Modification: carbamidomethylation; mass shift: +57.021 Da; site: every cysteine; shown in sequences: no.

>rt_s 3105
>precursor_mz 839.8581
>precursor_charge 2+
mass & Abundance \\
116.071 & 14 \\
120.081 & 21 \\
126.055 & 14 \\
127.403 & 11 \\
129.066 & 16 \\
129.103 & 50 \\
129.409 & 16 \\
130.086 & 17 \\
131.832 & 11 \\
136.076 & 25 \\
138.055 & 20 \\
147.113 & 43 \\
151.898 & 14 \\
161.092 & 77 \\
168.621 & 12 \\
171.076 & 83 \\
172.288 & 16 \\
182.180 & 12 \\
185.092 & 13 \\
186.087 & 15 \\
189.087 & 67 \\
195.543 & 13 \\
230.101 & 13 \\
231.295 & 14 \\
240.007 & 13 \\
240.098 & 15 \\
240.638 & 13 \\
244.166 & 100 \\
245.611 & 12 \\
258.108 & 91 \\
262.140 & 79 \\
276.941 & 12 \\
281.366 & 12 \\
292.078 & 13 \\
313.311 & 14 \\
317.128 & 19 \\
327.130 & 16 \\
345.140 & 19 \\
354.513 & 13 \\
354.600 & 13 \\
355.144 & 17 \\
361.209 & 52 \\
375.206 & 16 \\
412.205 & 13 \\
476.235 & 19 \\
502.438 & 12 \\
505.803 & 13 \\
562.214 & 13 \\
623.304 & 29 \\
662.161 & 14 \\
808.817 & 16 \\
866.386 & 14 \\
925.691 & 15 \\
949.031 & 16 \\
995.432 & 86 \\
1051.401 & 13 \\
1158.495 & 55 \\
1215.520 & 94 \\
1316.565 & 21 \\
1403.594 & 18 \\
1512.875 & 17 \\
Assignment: TSSSTGYEQDFDVDK, 0.99
Mods: none | Formula: C70H103N17O31 | Calculated mass: 1677.7006 Da | Bonds covered: 12 of 14 | Order not fixed by the main ion series: T1-S2, Q9-D10
Ions assigned: [(120.081, "Imm-F"), (129.103, "y1-H2O"), (130.086, "y1-NH3"), (136.076, "Imm-Y"), (147.113, "y1"), (161.092, "a2"), (171.076, "b2-H2O"), (189.087, "b2"), (258.108, "b3-H2O"), (262.140, "y2"), (345.140, "b4-H2O"), (361.209, "y3"), (476.235, "y4"), (623.304, "y5"), (866.386, "y7"), (995.432, "y8"), (1158.495, "y9"), (1215.520, "y10"), (1316.565, "y11"), (1403.594, "y12")]

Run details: Proteins were proteolysed with trypsin. For these measurements the instrument was Q Exactive.